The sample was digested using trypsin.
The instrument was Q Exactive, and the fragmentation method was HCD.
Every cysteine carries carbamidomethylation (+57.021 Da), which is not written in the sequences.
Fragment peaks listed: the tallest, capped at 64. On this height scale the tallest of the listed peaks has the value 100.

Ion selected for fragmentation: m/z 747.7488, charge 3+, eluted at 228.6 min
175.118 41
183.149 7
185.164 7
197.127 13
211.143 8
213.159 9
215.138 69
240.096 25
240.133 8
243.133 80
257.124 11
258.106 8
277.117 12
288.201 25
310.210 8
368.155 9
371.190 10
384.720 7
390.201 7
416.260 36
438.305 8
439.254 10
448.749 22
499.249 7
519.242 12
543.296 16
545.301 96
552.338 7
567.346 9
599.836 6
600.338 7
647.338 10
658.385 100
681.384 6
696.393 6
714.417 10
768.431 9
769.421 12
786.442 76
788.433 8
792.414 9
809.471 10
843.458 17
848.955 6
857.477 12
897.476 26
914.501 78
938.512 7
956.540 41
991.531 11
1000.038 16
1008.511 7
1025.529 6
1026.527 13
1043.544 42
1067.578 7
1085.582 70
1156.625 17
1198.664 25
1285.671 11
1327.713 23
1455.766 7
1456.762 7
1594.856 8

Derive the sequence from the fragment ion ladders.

For the precursor at m/z 747.7488 in charge state 3+, the neutral mass is 2240.225 Da.

The y ions, taken from the C-terminus, build up from water plus a proton (19.018):
y1 175.118: +156.100 = R
y2 288.201: +113.083 = L/I
y3 416.260: +128.059 = Q
y4 545.301: +129.041 = E
y5 658.385: +113.084 = L/I
y6 786.442: +128.057 = Q
y7 914.501: +128.059 = Q
y8 1043.544: +129.043 = E
y9 1156.625: +113.081 = L/I
y10 1285.671: +129.046 = E
Final y -> MH+: 955.56 = a stretch that the mass alone does not identify

b ladder, starting at 1.007 for a proton, read from the N-terminus:
b2 243.133: +242.126 = a mass that would fit E + L/I, or K + N
b3 390.201: +147.068 = F
b4 519.242: +129.041 = E
b5 647.338: +128.096 = K
b7 857.477: +210.139 = a mass that would fit L/I + P
b8 956.540: +99.063 = V
b9 1085.582: +129.042 = E
b10 1198.664: +113.082 = L/I
b11 1327.713: +129.049 = E
b12 1455.766: +128.053 = Q

What the steps support is <242.126>FEK<210.139>VELEQQLEQLR; they leave the rest open. Each L may be isoleucine.

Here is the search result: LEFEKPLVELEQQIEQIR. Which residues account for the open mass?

- LE: calculated 242.127, observed 242.126
- PL: calculated 210.137, observed 210.139
The whole peptide comes to 2240.205 Da, against 2240.225 measured.

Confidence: good
Annotation: [(658.385, "y5"), (545.301, "y4"), (243.133, "b2"), (914.501, "y7"), (786.442, "y6"), (1085.582, "b9"), (215.138, "a2"), (1043.544, "y8"), (956.540, "b8"), (175.118, "y1"), (416.260, "y3"), (897.476, "y7-NH3"), (240.096, "internal-EQ-H2O"), (288.201, "y2"), (1198.664, "b10"), (1327.713, "b11"), (448.749, "y7-H2O++"), (1156.625, "y9"), (1000.038, "y16++"), (543.296, "b9++"), (277.117, "internal-EF"), (519.242, "b4"), (769.421, "y6-NH3"), (857.477, "b7"), (991.531, "y16-NH3++"), (1285.671, "y10"), (257.124, "internal-QQ"), (439.254, "internal-PLVE"), (371.190, "internal-LEQ"), (647.338, "b5"), (213.159, "internal-LV"), (792.414, "b13++"), (768.431, "y6-H2O"), (211.143, "internal-PL"), (258.106, "internal-EQ"), (438.305, "internal-KPLV"), (310.210, "internal-PLV"), (185.164, "internal-LV-CO"), (384.720, "y6-H2O++"), (600.338, "b10++ isotope"), (499.249, "internal-LEQQ"), (1067.578, "b9-H2O"), (390.201, "b3"), (183.149, "internal-PL-CO"), (552.338, "internal-PLVEL"), (1456.762, "b12 isotope"), (1455.766, "b12"), (1025.529, "y8-H2O"), (848.955, "b14++"), (599.836, "b10++")]